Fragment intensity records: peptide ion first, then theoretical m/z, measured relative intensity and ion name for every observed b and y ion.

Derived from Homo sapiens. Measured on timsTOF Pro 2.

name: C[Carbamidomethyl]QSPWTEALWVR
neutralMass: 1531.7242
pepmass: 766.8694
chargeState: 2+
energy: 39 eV
mz: [289.096, 376.129, 460.267, 573.351, 644.388, 773.430, 874.478, 889.351, 1060.557, 1157.610, 1244.642]
intensity: [48, 100, 43, 83, 24, 56, 70, 24, 49, 63, 49]
assignment: ["b2", "b3", "y3", "y4", "y5", "y6", "y7", "b7", "y8", "y9", "y10"]

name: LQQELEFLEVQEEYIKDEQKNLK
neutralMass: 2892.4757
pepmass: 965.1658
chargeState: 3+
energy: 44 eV
mz: [499.251, 612.335, 1003.526, 1077.060, 1141.581, 1198.123, 1262.645, 1326.674]
intensity: [70, 64, 9, 23, 100, 100, 20, 71]
assignment: ["b4", "b5", "y16^2", "y17^2", "y18^2", "y19^2", "y20^2", "y21^2"]

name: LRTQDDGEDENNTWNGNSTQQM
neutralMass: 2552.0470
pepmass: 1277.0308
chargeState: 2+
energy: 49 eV
mz: [499.299, 507.223, 729.353, 879.362, 1273.529, 1394.575]
intensity: [63, 81, 37, 100, 34, 79]
assignment: ["b4", "y4", "b6", "y8", "b11", "y12"]

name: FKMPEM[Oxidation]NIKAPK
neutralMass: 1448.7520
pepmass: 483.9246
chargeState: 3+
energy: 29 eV
mz: [276.171, 315.203, 407.211, 443.298, 522.281, 587.802, 603.804, 670.425, 817.460, 946.503, 1043.555]
intensity: [70, 62, 19, 94, 77, 100, 81, 73, 62, 31, 48]
assignment: ["b2", "y3", "b3", "y4", "y9^2", "y10^2", "b10^2", "y6", "y7", "y8", "y9"]

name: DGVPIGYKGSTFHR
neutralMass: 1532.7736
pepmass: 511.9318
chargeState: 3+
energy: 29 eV
mz: [272.124, 416.725, 459.246, 498.257, 526.767, 560.294, 583.309, 631.836, 647.326, 681.370, 704.347, 832.442, 1052.527, 1165.611]
intensity: [43, 59, 28, 23, 97, 6, 33, 100, 22, 88, 21, 36, 20, 17]
assignment: ["b3", "y7^2", "y3", "y8^2", "y9^2", "y4", "y10^2", "y11^2", "y5", "y12^2", "y6", "y7", "y9", "y10"]

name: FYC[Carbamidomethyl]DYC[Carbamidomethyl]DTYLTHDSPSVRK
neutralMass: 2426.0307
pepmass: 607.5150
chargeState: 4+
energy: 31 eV
mz: [311.139, 402.282, 463.246, 471.170, 513.770, 570.312, 586.197, 586.367, 651.844, 673.399, 702.367, 749.260, 759.881, 788.426, 839.896, 909.291, 921.428, 925.485, 978.941, 1024.318, 1026.533, 1058.957, 1125.365, 1139.617]
intensity: [59, 16, 76, 34, 33, 56, 89, 29, 43, 36, 71, 49, 37, 30, 52, 28, 100, 18, 42, 24, 27, 46, 24, 28]
assignment: ["b2", "y3", "y8^2", "b3", "y9^2", "y10^2", "b4", "y5", "y11^2", "y6", "y12^2", "b5", "y13^2", "y7", "y14^2", "b6", "y15^2", "y8", "y16^2", "b7", "y9", "y17^2", "b8", "y10"]

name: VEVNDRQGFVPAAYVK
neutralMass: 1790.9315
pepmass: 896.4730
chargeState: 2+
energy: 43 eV
mz: [480.282, 551.319, 648.372, 713.358, 898.438, 1045.506, 1144.575, 1312.664, 1546.765]
intensity: [100, 45, 77, 92, 57, 62, 91, 40, 8]
assignment: ["y4", "y5", "y6", "b6", "b8", "b9", "b10", "b12", "b14"]

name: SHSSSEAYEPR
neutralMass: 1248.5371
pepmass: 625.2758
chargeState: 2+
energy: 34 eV
mz: [635.315, 851.389, 938.421, 978.380, 1025.453]
intensity: [18, 53, 82, 100, 75]
assignment: ["y5", "y7", "y8", "b9", "y9"]

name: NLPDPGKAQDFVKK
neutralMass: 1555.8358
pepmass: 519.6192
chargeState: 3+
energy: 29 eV
mz: [461.243, 521.345, 559.322, 616.835, 636.372, 665.362, 764.430, 835.467, 1020.584, 1117.636]
intensity: [53, 56, 99, 86, 45, 100, 17, 62, 56, 28]
assignment: ["b9^2", "y4", "y10^2", "y11^2", "y5", "y12^2", "y6", "y7", "y9", "y10"]

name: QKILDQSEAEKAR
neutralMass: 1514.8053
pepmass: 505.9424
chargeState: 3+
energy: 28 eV
mz: [395.706, 503.294, 517.249, 573.791, 574.331, 630.333, 703.373, 726.414, 790.405]
intensity: [6, 26, 100, 72, 40, 44, 46, 38, 52]
assignment: ["y7^2", "y4", "y9^2", "y10^2", "y5", "y11^2", "y6", "b6", "y7"]

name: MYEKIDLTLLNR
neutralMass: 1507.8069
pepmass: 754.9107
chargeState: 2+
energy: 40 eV
mz: [295.111, 402.246, 424.154, 515.330, 552.249, 616.378, 665.333, 729.462, 844.489, 893.444, 957.573, 994.491, 1085.668, 1107.575, 1214.710, 1220.660, 1377.774]
intensity: [88, 28, 30, 51, 29, 49, 50, 42, 100, 28, 26, 30, 32, 31, 27, 20, 30]
assignment: ["b2", "y3", "b3", "y4", "b4", "y5", "b5", "y6", "y7", "b7", "y8", "b8", "y9", "b9", "y10", "b10", "y11"]